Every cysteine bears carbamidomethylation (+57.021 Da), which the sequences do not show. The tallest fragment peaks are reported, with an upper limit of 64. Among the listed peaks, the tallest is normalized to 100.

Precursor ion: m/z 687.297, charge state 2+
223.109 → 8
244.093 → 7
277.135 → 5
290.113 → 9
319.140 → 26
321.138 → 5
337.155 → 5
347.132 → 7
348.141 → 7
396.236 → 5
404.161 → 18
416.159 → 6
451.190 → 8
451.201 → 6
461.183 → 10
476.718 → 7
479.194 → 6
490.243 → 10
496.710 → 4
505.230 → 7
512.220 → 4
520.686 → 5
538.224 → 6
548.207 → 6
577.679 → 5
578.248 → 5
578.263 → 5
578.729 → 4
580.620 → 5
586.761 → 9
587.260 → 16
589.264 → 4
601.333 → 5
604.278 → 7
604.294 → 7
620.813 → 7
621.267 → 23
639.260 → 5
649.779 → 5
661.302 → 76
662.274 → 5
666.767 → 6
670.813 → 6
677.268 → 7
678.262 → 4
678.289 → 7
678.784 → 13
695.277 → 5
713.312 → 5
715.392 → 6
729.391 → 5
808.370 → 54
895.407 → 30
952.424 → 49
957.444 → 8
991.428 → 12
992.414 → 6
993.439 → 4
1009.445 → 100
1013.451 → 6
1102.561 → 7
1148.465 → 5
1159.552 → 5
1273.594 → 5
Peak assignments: {"internal FGN": 319.140, "b4-H2O": 347.132, "b5-H2O": 404.161, "b6-H2O": 461.183, "y9^2": 476.718, "b6": 479.194, "y4": 490.243, "y10-NH3^2": 496.710, "y10^2": 505.230, "b7-H2O": 548.207, "y11-NH3^2": 578.248, "y11^2": 586.761, "y5-NH3": 587.260, "y5": 604.278, "y12-H2O^2": 621.267, "y13-H2O^2": 649.779, "y6": 661.302, "prec-H2O^2": 678.289, "prec-NH3^2": 678.784, "b8-H2O": 695.277, "y7": 808.370, "y8": 895.407, "y9": 952.424, "y10-H2O": 991.428, "y10-NH3": 992.414, "y10": 1009.445}
Assignment: GGSYGGSFGNNNSR - very high
Modified residues: none | Formula: C55H80N20O22 | Matched intensity: 71% | Cleavages seen: 8 of 13 | Precursor neutral mass: 1372.579 Da | Specificity: one end was not made by the enzyme | Residues whose order the peaks leave open: G1-S3, N11-R14

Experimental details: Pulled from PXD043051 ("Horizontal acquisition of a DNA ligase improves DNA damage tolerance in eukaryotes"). The biological material was derived from Adineta vaga. Sample details: material: whole animal soluble protein extract. The proteins had been digested by trypsin. The mass spectrometer was timsTOF Pro.